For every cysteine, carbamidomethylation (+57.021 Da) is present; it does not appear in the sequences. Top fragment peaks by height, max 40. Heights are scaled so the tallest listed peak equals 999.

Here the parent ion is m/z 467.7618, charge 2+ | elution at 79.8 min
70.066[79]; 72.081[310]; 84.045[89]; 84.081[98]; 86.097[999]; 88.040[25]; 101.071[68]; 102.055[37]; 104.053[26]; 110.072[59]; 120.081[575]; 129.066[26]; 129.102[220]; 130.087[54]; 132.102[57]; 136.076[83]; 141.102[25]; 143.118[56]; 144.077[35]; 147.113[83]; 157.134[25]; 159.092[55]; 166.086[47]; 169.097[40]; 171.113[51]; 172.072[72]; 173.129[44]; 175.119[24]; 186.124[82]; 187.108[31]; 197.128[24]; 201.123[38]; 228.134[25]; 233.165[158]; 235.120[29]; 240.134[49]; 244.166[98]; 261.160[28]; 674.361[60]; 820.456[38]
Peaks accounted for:
* 147.11 = y1 +K
* 674.36 = y5
* 261.16 = b2 +FL
* 129.10 = y1-H2O
* 130.09 = y1-NH3
* 233.17 = a2
* 228.13 = int. VQ
* 72.08 = imm. V
* 84.05 = imm. Q-NH3
* 84.08 = imm. K-NH3
* 86.10 = imm. L/I
* 101.07 = imm. Q
* 120.08 = imm. F
* 159.09 = imm. W
Putative IDs:
#1 FLWNVQK (0.60)
#2 another sequence or form (0.40)
Observed mass: 933.509 Da

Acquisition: The analysed material came from Nematostella vectensis. The protein sample was treated with trypsin for digestion. For these measurements the instrument was Q Exactive and fragmentation was done by HCD.